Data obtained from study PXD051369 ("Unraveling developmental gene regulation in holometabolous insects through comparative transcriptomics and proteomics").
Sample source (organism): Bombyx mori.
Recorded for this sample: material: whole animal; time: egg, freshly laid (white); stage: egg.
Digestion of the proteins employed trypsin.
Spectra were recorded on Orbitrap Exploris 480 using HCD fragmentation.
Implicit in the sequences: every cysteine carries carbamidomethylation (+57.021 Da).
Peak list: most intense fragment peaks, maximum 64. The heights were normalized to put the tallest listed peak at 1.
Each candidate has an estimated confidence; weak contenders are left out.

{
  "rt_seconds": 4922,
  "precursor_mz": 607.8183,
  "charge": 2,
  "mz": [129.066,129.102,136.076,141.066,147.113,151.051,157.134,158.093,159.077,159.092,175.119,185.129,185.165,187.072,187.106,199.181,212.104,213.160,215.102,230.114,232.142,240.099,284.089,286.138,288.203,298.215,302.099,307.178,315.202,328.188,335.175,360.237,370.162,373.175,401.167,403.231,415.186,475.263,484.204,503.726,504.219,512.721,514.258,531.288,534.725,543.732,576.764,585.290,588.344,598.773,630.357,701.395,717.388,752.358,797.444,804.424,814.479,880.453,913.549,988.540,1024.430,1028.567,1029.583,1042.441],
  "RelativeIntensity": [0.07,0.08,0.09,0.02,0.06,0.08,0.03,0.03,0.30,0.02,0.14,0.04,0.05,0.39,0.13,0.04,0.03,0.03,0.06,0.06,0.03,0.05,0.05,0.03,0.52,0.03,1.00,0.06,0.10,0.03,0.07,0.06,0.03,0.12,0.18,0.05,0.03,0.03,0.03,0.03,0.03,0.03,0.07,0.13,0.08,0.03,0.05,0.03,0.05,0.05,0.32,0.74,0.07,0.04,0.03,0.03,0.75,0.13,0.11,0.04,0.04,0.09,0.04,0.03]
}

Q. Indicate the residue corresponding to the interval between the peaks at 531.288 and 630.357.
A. The peaks are 99.069 apart, matching valine (V) with residue mass 99.068.

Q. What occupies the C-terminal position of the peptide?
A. The residue is arginine (R).

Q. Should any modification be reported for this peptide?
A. Modifications to report: none.

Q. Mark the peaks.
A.
m/z 157.134: LA-28 internal
m/z 158.093: y1-17
m/z 159.077: a2
m/z 175.119: y1
m/z 185.129: LA internal
m/z 185.165: VL-28 internal
m/z 187.072: b2
m/z 187.106: DV-28 internal
m/z 213.160: VL internal
m/z 215.102: DV internal
m/z 284.089: b3-18
m/z 286.138: ADV internal
m/z 288.203: y2
m/z 302.099: b3
m/z 328.188: DVL internal
m/z 373.175: a4
m/z 401.167: b4
m/z 403.231: y3
m/z 531.288: y4
m/z 585.290: b6
m/z 630.357: y5
m/z 701.395: y6
m/z 814.479: y7
m/z 913.549: y8
m/z 1028.567: y9

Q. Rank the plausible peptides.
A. DADVLAVQDLR
ID confidence: fairly confident, 90%

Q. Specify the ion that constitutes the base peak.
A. m/z 302.099 is identified as b3, representing the first 3 residues (DAD), charge 1+.

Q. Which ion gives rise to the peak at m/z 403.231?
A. The peak at m/z 403.231 is the ion y3, which here means the last 3 residues (DLR), charge 1+.